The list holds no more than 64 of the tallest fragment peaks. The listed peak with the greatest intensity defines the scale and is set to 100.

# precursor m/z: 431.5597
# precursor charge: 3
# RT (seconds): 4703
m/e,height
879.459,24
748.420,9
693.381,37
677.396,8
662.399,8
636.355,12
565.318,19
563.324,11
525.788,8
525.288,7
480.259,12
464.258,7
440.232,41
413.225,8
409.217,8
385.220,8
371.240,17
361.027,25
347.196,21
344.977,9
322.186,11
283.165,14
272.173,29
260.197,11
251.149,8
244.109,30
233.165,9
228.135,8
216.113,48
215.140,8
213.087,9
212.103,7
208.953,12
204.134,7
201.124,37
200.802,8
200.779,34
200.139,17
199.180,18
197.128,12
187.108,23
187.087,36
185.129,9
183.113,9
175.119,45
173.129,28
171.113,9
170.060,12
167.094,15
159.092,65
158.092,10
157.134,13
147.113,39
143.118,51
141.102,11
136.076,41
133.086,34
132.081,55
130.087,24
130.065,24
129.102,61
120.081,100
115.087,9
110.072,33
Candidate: GWGIWGAH(+57.02)VPR - 90%
Chemical formula: C61H85N19O13 | Monoisotopic mass: 1291.6574 Da | Mass error: -0.1 ppm | Matched intensity: 33% | Protein match: Peptidoglycan-recognition protein (PGRP-SC2, E2RYF5) | Location: 100-110 | Taxon: Tenebrio molitor | Stretches of unproven order: G1-W2, G3-I4
Fragment annotation: 175.12: y1 +R, 272.17: y2 +P, 371.24: y3 +V, 565.32: y4 +H(+57.02), 283.17: y4++, 636.36: y5 +A, 693.38: y6 +G, 347.20: y6++, 879.46: y7 +W, 440.23: y7++, 525.29: y9++ +GI, 244.11: b2 +GW, 158.09: y1-NH3, 216.11: a2, 110.07: imm H, 159.09: imm W, 525.79: y9++ isotope

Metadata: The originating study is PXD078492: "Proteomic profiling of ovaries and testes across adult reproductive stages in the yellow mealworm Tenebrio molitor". Origin (species): Tenebrio molitor. The protein sample was treated with trypsin for digestion. The measurements used Q Exactive HF as the mass spectrometer and HCD for fragmentation.